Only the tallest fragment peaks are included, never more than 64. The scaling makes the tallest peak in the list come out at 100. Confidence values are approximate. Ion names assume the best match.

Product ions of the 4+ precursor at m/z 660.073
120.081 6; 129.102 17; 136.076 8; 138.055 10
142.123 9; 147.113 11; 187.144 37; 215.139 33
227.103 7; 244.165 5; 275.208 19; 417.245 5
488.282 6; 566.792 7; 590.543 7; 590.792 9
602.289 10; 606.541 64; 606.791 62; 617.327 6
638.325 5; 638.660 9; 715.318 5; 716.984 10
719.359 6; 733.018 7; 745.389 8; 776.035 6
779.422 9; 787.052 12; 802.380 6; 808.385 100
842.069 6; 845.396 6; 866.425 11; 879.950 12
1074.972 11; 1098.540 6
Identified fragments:
y1 +K 147.113
y2 +K 275.208
y6 719.359
y7 +F 866.425
y18+++ 733.018
y19+++ +E 776.035
y20+++ +P 808.385
y20++++ 606.541
y21+++ +T 842.069
b2 +LT 215.139
y1-H2O 129.102
a2 187.144
PE internal 227.103
imm(F) 120.081
y20++++ isotope 606.791
Shortlist:
- LTPEEIERM(+15.99)VNDAEKFAEEDKK 90%
PTMs: oxidation on M9; Elemental formula: C112H181N29O42S; Monoisotopic mass: 2636.2640 Da; Matched intensity: 69%; Taxon: Homo sapiens; Neutral mass: 2636.263 Da; Order not fixed by the main ion series: E5-K15, A17-D20

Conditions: The sample was sourced from Homo sapiens. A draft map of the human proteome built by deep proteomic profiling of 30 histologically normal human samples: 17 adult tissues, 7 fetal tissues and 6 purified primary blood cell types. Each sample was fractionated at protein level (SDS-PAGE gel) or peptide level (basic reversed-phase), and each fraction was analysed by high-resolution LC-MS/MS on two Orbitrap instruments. Recorded for this sample: clinical group: histologically normal; time: fetal; material: liver; extract: basic reversed-phase peptide fractionation; method: basic reversed-phase fractionation, LTQ Orbitrap Elite; fraction: 10. Proteolysis was carried out with trypsin. Precursors were fragmented using HCD.